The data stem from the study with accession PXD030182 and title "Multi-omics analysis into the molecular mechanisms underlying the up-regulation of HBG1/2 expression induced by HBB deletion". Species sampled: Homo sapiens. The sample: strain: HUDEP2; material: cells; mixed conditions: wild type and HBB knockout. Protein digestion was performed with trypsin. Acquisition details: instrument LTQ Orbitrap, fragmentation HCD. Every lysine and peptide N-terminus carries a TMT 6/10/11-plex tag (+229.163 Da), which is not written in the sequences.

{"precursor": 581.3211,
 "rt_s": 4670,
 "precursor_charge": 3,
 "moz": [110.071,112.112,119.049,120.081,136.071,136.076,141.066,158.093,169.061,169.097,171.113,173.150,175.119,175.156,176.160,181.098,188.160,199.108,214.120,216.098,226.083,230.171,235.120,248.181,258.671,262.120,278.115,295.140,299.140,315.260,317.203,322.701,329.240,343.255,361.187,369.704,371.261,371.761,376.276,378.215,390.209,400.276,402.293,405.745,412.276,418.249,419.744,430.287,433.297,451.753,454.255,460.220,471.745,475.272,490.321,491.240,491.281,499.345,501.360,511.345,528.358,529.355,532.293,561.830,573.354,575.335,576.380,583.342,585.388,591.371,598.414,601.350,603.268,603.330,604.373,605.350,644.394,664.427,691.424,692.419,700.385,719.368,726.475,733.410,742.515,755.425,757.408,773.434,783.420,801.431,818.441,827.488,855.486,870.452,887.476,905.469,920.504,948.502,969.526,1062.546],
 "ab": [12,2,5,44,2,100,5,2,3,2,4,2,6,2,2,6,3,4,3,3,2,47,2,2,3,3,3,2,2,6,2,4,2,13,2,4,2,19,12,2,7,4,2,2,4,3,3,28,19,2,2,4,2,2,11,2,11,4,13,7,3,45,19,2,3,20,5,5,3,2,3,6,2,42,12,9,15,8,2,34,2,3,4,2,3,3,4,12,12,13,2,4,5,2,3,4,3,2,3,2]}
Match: ISVYYNEAT[Dehydrated]GGK
Confidence in the match: 75%
Also possible: ISVYYNE[Dehydrated]ATGGK - 10%
The peaks do not settle the modification site.
Observed mass: 1740.941 Da
Interpreted peaks (first sequence): 136.08 is imm(Y), 141.07 is internal T[Dehydrated]G, 230.17 is cleaved tag, 278.12 is internal YN, 315.26 is a1, 322.70 is y5²⁺, 343.26 is b1, 376.28 is y1, 378.22 is y6-H2O²⁺, 402.29 is a2, 412.28 is b2-H2O, 430.29 is b2, 433.30 is y2, 490.32 is y3, 501.36 is a3, 511.35 is b3-H2O, 529.36 is b3, 573.35 is y4, 644.39 is y5, 664.43 is a4, 692.42 is b4, 755.43 is y6-H2O, 773.43 is y6, 827.49 is a5, 855.49 is b5, 870.45 is y7-NH3, 887.48 is y7, 969.53 is b6